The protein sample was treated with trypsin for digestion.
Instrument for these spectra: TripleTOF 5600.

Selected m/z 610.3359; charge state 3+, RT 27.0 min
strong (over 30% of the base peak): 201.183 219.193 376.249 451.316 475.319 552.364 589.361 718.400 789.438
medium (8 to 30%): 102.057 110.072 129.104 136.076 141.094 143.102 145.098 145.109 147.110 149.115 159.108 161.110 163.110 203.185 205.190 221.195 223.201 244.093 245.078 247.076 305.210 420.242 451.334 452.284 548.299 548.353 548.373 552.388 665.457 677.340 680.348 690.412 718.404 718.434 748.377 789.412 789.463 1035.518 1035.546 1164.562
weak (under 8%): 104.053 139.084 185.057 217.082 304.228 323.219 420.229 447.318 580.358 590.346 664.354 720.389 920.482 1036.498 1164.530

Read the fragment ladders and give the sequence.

Precursor neutral mass is 1827.986 Da (m/z 610.3359, charge state 3+).

Stepping through the y ions from the C-terminus, beginning from water plus a proton (19.018):
y1 451.316: +432.298 = K(+304.21)
y2 552.364: +101.048 = T
y3 665.457: +113.093 = L/I
From the end of the y ladder to the whole peptide (MH+): 1163.54 = a gap, left open

b series, N-terminal end first, starting from the mass of a proton (1.007):
b1 376.249: +375.242 = A with the terminal +304.21
b2 475.319: +99.070 = V
b3 589.361: +114.042 = N
b4 718.404: +129.043 = E
b5 789.438: +71.034 = A
b6 920.482: +131.044 = M
b7 1035.518: +115.036 = D
b8 1164.562: +129.044 = E
Mass difference, last b ion to MH+ minus H2O: 646.42 = a gap, left open

This spectrum was matched to (+304.21)-AVNEAMDELTK(+304.21), which has a computed mass of 1827.986 Da. Note that the steps do not separate L from I.

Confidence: 0.99
Matched peaks:
| m/z | ion |
|---|---|
| 104.053 | M immonium |
| 376.249 | b1 |
| 447.318 | a2 |
| 451.316 | y1 |
| 475.319 | b2 |
| 552.364 | y2 |
| 589.361 | b3 |
| 665.457 | y3 |
| 690.412 | a4 |
| 718.404 | b4 |
| 789.438 | b5 |
| 920.482 | b6 |
| 1035.518 | b7 |
| 1164.562 | b8 |